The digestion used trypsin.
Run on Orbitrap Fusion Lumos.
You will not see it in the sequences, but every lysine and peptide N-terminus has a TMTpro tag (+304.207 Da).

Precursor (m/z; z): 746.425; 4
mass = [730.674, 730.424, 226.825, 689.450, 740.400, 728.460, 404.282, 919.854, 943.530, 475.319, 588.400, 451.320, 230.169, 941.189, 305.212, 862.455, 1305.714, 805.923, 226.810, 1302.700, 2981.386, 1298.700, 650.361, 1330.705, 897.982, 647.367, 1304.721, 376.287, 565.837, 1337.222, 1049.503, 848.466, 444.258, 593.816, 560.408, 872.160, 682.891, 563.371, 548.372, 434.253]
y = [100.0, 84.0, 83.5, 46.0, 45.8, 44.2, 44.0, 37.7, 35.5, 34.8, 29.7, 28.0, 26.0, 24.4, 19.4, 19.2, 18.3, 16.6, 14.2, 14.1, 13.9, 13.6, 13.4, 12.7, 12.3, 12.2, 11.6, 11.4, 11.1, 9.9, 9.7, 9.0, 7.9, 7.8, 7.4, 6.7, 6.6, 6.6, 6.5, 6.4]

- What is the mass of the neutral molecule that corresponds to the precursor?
  Computed: 2981.671 Da. Method: (m/z − 1.00728) × 4.

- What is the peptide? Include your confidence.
  - ETYKYADMLAM[+15.9949]SAKK [very strong]

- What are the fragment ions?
  305.21	intact tag
434.25	b1
451.32	y1
565.84	b4 2+
647.37	b5 2+
682.89	b6 2+
730.42	precursor-CH4SO 4+
730.67	precursor-CH4SO 4+ M+1
740.40	b7 2+
805.92	b8 2+
862.46	b9 2+
897.98	b10 2+

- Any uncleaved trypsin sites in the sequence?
  The peptide has 2, after K4 and K14.

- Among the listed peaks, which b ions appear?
  b1, b4, b5, b6, b7, b8, b9 and b10.

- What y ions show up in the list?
  y1.